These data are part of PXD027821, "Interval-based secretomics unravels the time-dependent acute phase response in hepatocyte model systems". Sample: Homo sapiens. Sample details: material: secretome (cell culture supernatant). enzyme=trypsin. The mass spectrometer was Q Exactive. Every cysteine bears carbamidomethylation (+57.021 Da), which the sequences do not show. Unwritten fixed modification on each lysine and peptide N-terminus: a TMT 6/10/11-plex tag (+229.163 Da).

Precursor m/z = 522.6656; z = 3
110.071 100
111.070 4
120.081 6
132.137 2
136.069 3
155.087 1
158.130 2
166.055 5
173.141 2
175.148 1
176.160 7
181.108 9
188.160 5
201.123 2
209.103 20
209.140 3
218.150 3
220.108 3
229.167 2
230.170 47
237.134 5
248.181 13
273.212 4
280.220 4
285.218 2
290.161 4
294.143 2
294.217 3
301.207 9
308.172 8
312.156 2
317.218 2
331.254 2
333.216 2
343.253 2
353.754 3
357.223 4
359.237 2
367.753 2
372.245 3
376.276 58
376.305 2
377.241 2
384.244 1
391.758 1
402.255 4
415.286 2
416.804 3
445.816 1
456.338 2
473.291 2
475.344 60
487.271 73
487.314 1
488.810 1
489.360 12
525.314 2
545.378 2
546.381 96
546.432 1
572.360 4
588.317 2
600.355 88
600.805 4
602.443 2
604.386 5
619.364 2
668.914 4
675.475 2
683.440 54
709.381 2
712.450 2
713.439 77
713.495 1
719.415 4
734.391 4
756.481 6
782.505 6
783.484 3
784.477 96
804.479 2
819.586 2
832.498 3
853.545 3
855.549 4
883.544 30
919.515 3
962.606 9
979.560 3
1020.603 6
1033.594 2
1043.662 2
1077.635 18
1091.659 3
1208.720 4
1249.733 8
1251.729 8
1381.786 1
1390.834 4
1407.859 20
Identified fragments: imm(H) at 110.071, int. HA-CO at 181.108, int. HA at 209.103, int. VH-CO at 209.140, intact tag at 230.170, int. VH at 237.134, a1 at 273.212, b1 at 301.207, int. AVH at 308.172, b2 at 372.245, y1 at 376.276, y5++ at 391.758, y2 at 475.344, b3 at 487.271, y3 at 546.381, a4 at 572.360, b4 at 600.355, y4 at 683.440, b5 at 713.439, a6 at 756.481, y5 at 782.505, b6 at 784.477, y6 at 853.545, a7 at 855.549, b7 at 883.544, b8 at 1020.603
Putative peptide: AADLLAVHAVK
How sure: near certain, 99%
Formula: C66[13C]8H126N16[15N]2O18
Calculated monoisotopic mass: 1564.9707 Da
Bonds covered: 10 of 10
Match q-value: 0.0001
Protein: Biorientation of chromosomes in cell division protein 1-like 1 (BOD1L1, Q8NFC6)
Order not fixed by the main ion series: none